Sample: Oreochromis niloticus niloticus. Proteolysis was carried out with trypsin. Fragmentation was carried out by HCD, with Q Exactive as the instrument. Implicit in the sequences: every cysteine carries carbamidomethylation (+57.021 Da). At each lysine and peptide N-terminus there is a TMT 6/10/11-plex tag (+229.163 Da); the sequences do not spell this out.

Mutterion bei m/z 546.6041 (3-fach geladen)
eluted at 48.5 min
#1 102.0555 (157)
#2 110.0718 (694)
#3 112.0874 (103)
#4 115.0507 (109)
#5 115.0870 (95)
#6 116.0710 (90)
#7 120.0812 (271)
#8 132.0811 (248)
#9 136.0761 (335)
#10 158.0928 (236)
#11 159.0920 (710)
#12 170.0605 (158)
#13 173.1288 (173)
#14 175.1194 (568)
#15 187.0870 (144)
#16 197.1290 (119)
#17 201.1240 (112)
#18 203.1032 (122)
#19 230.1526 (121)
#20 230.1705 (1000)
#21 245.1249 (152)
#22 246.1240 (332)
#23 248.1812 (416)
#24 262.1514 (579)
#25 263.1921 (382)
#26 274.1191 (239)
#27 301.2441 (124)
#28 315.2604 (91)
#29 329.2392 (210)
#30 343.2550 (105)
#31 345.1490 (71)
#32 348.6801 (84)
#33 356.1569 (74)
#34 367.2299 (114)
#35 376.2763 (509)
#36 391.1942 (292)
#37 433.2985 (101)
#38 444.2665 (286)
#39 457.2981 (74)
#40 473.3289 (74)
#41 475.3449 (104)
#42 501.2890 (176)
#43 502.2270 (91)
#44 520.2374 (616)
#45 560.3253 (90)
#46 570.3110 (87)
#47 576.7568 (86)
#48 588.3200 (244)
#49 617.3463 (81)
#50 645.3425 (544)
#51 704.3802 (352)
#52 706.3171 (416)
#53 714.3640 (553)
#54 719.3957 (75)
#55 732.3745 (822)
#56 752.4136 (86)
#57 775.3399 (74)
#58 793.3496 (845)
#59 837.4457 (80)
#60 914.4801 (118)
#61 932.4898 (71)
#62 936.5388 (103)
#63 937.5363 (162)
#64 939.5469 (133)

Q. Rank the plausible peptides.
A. VDGSGSISWEESR (confidence 99%)

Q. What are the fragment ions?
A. {"imm. E": 102.0555, "imm. R-17": 112.0874, "y1-17": 158.0928, "imm. W": 159.0920, "internal-SI-28": 173.1288, "y1": 175.1194, "internal-SI": 201.1240, "intact tag": 230.1705, "y2-17": 245.1249, "internal-SW-28": 246.1240, "y2": 262.1514, "internal-SW": 274.1191, "a1": 301.2441, "b1": 329.2392, "y5-17^2+": 345.1490, "y3": 391.1942, "b2": 444.2665, "b3": 501.2890, "y4-18": 502.2270, "y4": 520.2374, "a4": 560.3253, "b4-18": 570.3110, "b4": 588.3200, "a5": 617.3463, "b5": 645.3425, "a6": 704.3802, "y5": 706.3171, "b6-18": 714.3640, "b6": 732.3745, "y6-18": 775.3399, "y6": 793.3496, "b8-18": 914.4801, "b8": 932.4898}